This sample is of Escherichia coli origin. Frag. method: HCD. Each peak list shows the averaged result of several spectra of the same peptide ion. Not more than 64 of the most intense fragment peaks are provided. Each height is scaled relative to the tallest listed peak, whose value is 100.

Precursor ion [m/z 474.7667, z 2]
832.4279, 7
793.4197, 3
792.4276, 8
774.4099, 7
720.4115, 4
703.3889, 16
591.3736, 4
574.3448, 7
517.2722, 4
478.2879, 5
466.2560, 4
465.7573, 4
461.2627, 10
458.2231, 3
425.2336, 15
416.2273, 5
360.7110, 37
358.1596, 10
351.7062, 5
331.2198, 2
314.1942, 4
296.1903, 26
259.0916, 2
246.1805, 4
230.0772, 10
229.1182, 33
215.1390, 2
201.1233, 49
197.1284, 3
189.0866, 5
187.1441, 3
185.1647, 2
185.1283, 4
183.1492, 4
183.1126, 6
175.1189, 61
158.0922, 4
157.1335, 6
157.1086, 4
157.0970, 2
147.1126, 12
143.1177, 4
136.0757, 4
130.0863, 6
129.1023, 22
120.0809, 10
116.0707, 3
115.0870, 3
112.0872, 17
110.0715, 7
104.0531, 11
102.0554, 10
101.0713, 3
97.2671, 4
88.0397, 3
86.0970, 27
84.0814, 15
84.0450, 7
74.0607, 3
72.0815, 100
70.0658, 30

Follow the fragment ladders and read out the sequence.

The neutral mass of the precursor (m/z 474.7667, 2+) is 947.519 Da.

y ladder from the C-terminus, baseline water + proton = 19.018:
y1 175.1189: +156.1011 = R
y2 331.2198: +156.1009 = R
y3 478.2879: +147.0681 = F
y4 591.3736: +113.0857 = L/I
y5 720.4115: +129.0379 = E
From the final y ion to the whole peptide (MH+): 228.11 = a gap (could be D + L/I, or E + V, in either order)

b ladder, starting at 1.007 for a proton, read from the N-terminus:
b2 229.1182: +228.1109 = a gap (could be D + L/I, or E + V, or M + P, in either order)
b3 358.1596: +129.0414 = E
b? 774.4099: +416.2503 = an unassigned stretch
Remaining mass between the last b ion and MH+ - H2O: 156.11 = R

What the steps support is (228.1109 Da)ELFRR; they leave the rest open. Leu and Ile weigh the same, so both are written L.

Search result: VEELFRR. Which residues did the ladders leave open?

228.1109: VE, 228.111 by calculation
Whole peptide: calculated 947.519 Da, measured 947.519.

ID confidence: firm
Matched peaks:
y1: 175.1189
y2: 331.2198
y3: 478.2879
y4: 591.3736
y4(2+): 296.1903
y5: 720.4115
y5(2+): 360.7110
y6(2+): 425.2336
b2: 229.1182
b3: 358.1596
b6: 774.4099
y1-H2O: 157.1086
y1-NH3: 158.0922
y2-NH3: 314.1942
y3-NH3: 461.2627
y4-NH3: 574.3448
y5-NH3: 703.3889
y5-H2O(2+): 351.7062
y6-NH3: 832.4279
y6-H2O(2+): 416.2273
a2: 201.1233
parent-H2O(2+): 465.7573
parent-NH3(2+): 466.2560
internal EE: 259.0916
imm V: 72.0815
imm E-H2O: 84.0450
imm L/I: 86.0970
imm E: 102.0554
imm R-NH3: 112.0872
imm F: 120.0809